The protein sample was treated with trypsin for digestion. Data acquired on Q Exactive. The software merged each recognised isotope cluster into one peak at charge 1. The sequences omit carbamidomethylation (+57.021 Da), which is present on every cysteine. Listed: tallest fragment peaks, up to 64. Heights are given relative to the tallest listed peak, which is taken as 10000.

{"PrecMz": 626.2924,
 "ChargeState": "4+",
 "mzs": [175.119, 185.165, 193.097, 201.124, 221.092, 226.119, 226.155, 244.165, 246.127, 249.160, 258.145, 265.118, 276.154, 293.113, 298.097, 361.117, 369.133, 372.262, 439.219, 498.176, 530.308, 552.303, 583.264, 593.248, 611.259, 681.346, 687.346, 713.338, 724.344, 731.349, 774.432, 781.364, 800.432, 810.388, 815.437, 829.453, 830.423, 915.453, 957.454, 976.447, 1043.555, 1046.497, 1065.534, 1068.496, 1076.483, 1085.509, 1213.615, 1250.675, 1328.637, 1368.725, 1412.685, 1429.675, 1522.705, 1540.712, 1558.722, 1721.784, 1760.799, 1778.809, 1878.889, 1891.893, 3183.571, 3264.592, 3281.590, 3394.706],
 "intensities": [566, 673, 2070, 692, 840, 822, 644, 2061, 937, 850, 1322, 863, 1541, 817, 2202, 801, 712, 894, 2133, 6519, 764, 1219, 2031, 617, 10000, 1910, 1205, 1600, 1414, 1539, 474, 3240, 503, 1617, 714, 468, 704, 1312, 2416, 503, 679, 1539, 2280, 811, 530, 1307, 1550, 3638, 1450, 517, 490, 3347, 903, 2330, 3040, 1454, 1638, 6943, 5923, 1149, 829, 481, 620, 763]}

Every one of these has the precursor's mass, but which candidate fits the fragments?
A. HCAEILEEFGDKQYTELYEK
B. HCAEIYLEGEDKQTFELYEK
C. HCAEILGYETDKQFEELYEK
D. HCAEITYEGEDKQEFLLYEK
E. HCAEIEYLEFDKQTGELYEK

Answer: C

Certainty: 99%
Ions assigned:
- 276.154: y2+
- 439.219: y3+
- 552.303: y4+
- 681.346: y5+
- 810.388: y6+
- 957.454: y7+
- 1085.509: y8+
- 1213.615: y9+
- 1328.637: y10+
- 1429.675: y11+
- 1558.722: y12+
- 1721.784: y13+
- 1778.809: y14+
- 1891.893: y15+
- 298.097: b2+
- 369.133: b3+
- 498.176: b4+
- 611.259: b5+
- 724.344: b6+
- 781.364: b7+
- 258.145: y2-H2O+
- 1068.496: y8-NH3+
- 1540.712: y12-H2O+
- 1760.799: y14-H2O+
- 593.248: b5-H2O+
- 583.264: a5+
- 193.097: internal GY-CO
- 221.092: internal GY
- 265.118: internal YE-CO
- 293.113: internal YE
- 361.117: internal CAE